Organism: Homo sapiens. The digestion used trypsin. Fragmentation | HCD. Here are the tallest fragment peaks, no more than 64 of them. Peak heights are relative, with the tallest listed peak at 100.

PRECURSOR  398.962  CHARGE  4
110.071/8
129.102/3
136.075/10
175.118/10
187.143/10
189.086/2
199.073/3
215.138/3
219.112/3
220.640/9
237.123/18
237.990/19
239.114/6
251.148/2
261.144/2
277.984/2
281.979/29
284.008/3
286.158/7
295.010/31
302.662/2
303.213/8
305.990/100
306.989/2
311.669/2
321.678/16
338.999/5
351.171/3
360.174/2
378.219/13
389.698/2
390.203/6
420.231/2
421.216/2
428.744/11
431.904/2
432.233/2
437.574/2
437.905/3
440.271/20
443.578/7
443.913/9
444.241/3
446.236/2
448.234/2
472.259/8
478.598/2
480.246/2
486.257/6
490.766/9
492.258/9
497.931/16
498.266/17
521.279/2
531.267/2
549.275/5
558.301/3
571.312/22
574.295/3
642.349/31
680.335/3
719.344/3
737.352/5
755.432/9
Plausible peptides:
1. TYRQTSTLAMHKR: confident
Theoretical neutral mass: 1591.8253 Da
Cleavages seen: 12 of 12
From protein: Zinc finger protein 76 (ZNF76, P36508)
Location: 353-365
Taxon: Homo sapiens
Observed mass: 1591.819 Da
Residues whose order the peaks leave open: none
Peak labels:
110.071,Imm-H
136.075,Imm-Y
175.118,y1
187.143,internal-TL-CO
189.086,internal-TS
215.138,internal-TL
220.640,y3++
237.123,a2
286.158,y4++
303.213,y2
321.678,y5++
360.174,b6-H2O++
378.219,y6++
420.231,y7-NH3++
421.216,b3
428.744,y7++
440.271,y3
443.578,y11+++
443.913,y11+++ M+1
472.259,y8++
497.931,y12+++
498.266,y12+++ M+1
521.279,a4
531.267,b4-H2O
549.275,b4
571.312,y4
642.349,y5
719.344,b6-H2O
737.352,b6
755.432,y6